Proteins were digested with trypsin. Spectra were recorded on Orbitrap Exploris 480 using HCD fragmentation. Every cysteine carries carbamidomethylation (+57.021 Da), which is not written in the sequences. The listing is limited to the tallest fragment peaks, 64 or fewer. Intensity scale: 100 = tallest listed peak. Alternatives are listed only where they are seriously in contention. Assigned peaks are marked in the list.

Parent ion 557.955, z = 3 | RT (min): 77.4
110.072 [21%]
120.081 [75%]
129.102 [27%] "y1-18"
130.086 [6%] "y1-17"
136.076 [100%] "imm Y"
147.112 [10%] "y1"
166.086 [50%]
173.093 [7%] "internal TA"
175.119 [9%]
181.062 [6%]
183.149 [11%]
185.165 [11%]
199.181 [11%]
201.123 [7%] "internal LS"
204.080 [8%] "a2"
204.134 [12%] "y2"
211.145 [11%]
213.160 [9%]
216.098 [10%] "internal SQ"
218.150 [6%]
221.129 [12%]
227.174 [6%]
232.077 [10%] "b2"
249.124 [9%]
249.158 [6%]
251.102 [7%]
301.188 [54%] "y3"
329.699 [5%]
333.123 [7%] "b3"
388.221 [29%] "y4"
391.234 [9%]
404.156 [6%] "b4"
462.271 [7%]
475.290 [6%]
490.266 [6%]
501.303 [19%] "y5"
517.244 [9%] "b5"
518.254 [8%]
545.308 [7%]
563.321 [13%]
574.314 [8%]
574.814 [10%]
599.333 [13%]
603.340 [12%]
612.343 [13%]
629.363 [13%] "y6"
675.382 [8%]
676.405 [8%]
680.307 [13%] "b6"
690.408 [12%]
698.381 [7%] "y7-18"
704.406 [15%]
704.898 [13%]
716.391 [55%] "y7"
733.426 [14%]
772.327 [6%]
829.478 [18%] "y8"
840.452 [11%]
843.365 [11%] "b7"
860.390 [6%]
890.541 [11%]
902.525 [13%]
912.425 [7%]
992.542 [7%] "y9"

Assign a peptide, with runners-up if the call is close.
* ACTALYYLSQLSPGK 99%

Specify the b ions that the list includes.
b2, b3, b4, b5, b6 and b7.

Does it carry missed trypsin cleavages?
Zero.

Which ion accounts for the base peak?
What appears at m/z 136.076 is imm Y, namely the immonium ion of tyrosine.

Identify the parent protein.
Quinone oxidoreductase-like protein 1 (Cryzl1, Q921W4), residues 132 to 146.